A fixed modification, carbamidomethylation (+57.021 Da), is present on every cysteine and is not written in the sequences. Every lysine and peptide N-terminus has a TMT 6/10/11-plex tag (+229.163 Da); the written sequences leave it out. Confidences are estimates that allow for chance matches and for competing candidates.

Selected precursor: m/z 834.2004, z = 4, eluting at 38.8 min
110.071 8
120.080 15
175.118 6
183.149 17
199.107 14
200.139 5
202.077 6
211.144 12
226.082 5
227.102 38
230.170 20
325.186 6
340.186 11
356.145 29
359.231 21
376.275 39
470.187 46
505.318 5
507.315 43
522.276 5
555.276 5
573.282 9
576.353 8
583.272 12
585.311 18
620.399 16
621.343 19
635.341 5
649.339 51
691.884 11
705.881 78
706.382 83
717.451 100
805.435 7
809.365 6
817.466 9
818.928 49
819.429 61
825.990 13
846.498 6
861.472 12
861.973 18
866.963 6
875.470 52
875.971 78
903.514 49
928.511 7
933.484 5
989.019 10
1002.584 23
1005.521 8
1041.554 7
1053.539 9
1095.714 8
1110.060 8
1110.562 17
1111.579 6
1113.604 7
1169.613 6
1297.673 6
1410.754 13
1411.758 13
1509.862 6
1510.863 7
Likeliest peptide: EYVPVSHQQLPEIPEENIVGEPLMK (confident, 99%)
Chemical formula: C145[13C]8H243N33[15N]2O45S
Share of listed intensity explained: 83%
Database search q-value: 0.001
Source protein: mannose-1-phosphate guanylyltransferase (EU348_18925, A0A411DU89)
Precursor neutral mass: 3332.772 Da
Fragment annotation: imm(H) at 110.071 | internal LP-CO at 183.149 | internal PE-CO at 199.107 | internal LP at 211.144 | internal PE at 227.102 | whole tag at 230.170 | internal LPE at 340.186 | internal PEE at 356.145 | y4 2+ at 359.231 | y1 at 376.275 | internal PEEN at 470.187 | y2 at 507.315 | b2 at 522.276 | internal PEENI at 583.272 | b8 2+ at 585.311 | y3 at 620.399 | b3 at 621.343 | b9 2+ at 649.339 | b10 2+ at 705.881 | b10 2+ isotope at 706.382 | y4 at 717.451 | b5 at 817.466 | b12 2+ at 818.928 | b12 2+ isotope at 819.429 | y5 at 846.498 | b13-NH3 2+ at 866.963 | b13 2+ at 875.470 | b13 2+ isotope at 875.971 | y6 at 903.514 | y7 at 1002.584 | b7 at 1041.554 | b17 2+ at 1110.060 | b17 2+ isotope at 1110.562 | b8 at 1169.613 | b9 at 1297.673 | b10 at 1410.754 | b10 isotope at 1411.758

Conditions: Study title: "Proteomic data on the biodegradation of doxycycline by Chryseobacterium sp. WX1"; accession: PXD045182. Taxon: Chryseobacterium sp. P567. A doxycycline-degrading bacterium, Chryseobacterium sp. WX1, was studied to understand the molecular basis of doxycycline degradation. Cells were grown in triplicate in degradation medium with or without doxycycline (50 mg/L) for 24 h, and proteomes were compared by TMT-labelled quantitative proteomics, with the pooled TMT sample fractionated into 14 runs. Sample details: strain: WX1; material: cells; time: 24 h; medium: doxycycline degradation medium. Digest: trypsin. Data were collected with HCD fragmentation on Orbitrap Exploris 480.